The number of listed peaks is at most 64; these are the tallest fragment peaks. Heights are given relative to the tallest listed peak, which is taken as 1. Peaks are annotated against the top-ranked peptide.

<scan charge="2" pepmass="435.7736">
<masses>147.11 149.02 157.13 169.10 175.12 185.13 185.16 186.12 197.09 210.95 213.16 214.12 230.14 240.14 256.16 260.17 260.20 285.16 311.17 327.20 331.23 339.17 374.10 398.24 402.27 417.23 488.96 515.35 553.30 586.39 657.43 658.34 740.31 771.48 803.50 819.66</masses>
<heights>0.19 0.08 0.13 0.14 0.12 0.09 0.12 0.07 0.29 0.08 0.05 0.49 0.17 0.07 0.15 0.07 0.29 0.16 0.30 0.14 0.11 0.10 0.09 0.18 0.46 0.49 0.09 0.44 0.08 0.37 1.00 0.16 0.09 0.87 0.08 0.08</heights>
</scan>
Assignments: 147.11 -> y1 +K, 260.20 -> y2 +I, 331.23 -> y3 +A, 402.27 -> y4 +A, 515.35 -> y5 +I, 586.39 -> y6 +A, 657.43 -> y7 +A, 771.48 -> y8 +N, 214.12 -> b2 +VN, 285.16 -> b3 +A, 197.09 -> b2-NH3, 339.17 -> b4-NH3, 186.12 -> a2, 157.13 -> int(AI-CO), 185.13 -> int(AI), 256.16 -> int(AAI), 327.20 -> int(AAIA)
Candidate peptides: {"VNAAIAAIK": 0.99}
Modified residues: none | Formula: C39H71N11O11 | Precursor error: -0.9 ppm | Bonds covered: 8 of 8 | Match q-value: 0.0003 | Protein: Tubulin alpha-4A chain (TUBA4A, P68366) | Position in protein: 328-336 | Neutral mass: 869.533 Da | Order taken from the database: none

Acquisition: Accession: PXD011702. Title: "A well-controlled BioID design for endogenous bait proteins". The sample originates from Homo sapiens. The sample: strain: HCT116; material: cells; treatment: doxorubicin and biotin; dose: doxorubicin 1 µM; biotin 50 µM; time: 24 h; medium: McCoy's 5A with dialyzed FBS; extract: streptavidin enrichment of biotinylated proteins. The protease used was trypsin. The peptides were measured on Q Exactive. Note that fragments of known charge are reported as if singly charged.